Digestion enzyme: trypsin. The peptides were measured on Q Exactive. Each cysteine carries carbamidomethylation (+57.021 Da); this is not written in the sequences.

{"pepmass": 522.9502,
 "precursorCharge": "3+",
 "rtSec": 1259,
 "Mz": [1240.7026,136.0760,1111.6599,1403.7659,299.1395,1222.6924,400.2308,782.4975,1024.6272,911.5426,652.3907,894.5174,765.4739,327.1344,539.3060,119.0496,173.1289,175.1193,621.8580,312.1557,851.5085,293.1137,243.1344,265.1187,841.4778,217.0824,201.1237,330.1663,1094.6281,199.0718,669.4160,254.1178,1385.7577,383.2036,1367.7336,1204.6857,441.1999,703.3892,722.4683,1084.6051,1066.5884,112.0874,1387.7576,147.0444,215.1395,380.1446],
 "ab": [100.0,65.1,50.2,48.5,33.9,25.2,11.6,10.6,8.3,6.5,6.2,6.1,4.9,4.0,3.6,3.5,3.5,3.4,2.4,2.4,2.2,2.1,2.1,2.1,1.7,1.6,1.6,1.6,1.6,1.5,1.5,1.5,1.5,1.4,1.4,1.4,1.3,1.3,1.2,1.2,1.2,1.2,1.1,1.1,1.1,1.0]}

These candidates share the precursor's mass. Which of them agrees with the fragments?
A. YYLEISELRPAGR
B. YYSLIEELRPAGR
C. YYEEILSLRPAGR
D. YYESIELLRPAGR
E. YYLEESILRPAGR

D

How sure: near certain
Fragment ions: 112.09 = imm. R-NH3; 136.08 = imm. Y; 173.13 = internal SI-CO; 175.12 = y1; 199.07 = internal ES-H2O; 201.12 = internal SI; 215.14 = internal IE-CO; 217.08 = internal ES; 243.13 = internal IE; 265.12 = internal YE-CO; 293.11 = internal YE; 299.14 = a2; 312.16 = internal ESI-H2O; 327.13 = b2; 330.17 = internal ESI; 380.14 = internal YES; 383.20 = y4-NH3; 400.23 = y4; 539.31 = y5-NH3; 652.39 = y6-NH3; 669.42 = y6; 765.47 = y7-NH3; 782.50 = y7; 894.52 = y8-NH3; 911.54 = y8; 1024.63 = y9; 1094.63 = y10-NH3; 1111.66 = y10; 1222.69 = y11-H2O; 1240.70 = y11; 1385.76 = y12-H2O; 1403.77 = y12